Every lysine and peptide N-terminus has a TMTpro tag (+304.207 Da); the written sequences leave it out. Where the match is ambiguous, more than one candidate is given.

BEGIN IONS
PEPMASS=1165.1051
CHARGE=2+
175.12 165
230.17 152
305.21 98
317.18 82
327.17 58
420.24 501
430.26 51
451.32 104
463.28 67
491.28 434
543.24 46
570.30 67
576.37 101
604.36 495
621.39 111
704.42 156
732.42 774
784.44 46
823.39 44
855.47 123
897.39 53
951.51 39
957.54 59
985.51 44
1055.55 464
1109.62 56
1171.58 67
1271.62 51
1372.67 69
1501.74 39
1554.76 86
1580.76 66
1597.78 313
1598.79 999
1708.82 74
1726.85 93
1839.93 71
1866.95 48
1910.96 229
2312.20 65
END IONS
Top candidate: DALQPQTTDAEATIFFTR, probability 99%
Molecular formula: C97[13C]7H162N24[15N]2O34
Explained intensity: 63%
Bond coverage: 11 of 17
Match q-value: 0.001
From protein: Phosphatidylinositol 4-phosphate 3-kinase C2 domain-containing subunit alpha (Pik3c2a, Q61194)
Residues: 1356-1373
Species: Mus musculus
Order not shown by the fragments: P5-Q6, T8-D9, A10-E11, T13-I14, F15-T17
Ions assigned: [(175.12, "y1"), (305.21, "whole tag"), (327.17, "internal PQT"), (420.24, "b1"), (463.28, "a2"), (491.28, "b2"), (543.24, "internal PQTTD"), (570.30, "y4"), (576.37, "a3"), (604.36, "b3"), (704.42, "a4"), (732.42, "b4"), (784.44, "y6"), (855.47, "y7"), (957.54, "b6"), (1055.55, "y9"), (1271.62, "y11"), (1372.67, "y12"), (1580.76, "y14-NH3"), (1597.78, "y14"), (1708.82, "y15-NH3")]

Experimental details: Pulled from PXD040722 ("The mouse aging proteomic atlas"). This sample is of Mus musculus origin. Sample details: strain: C57BL/6J; genotype: wild type; mixed in run: ages 6, 15, 24 and 30 months. The protein sample was treated with trypsin for digestion. Source instrument: Orbitrap Fusion Lumos.